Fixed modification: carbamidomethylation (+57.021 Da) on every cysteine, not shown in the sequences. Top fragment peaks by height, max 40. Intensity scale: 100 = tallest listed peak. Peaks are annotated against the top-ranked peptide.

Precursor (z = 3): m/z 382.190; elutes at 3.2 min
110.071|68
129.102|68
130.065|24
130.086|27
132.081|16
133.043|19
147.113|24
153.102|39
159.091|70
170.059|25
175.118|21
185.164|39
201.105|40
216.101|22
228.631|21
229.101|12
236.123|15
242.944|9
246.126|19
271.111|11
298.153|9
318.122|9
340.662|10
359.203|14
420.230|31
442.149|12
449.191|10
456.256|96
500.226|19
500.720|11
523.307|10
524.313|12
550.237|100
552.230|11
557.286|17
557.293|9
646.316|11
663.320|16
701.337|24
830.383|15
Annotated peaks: 147.113 = y1+, 420.230 = y3+, 557.286 = y4+, 701.337 = y6+, 830.383 = y7+, 129.102 = y1-H2O+, 130.086 = y1-NH3+, 500.226 = y8-NH3++, 298.153 = b2-NH3+, 442.149 = int(SGHC), 110.071 = immonium H, 133.043 = immonium C(cam), 159.091 = immonium W
Call: KWESGHCLK 0.98
Modified residues: only the fixed ones; Molecular formula: C50H77N15O14S; Observed mass: 1143.548 Da; Stretches of unproven order: K1-W2, S4-G5, C7-L8

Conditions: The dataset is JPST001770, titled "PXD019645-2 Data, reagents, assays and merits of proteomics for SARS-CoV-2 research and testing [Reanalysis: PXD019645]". Enzyme: trypsin. Run on Orbitrap Fusion Lumos.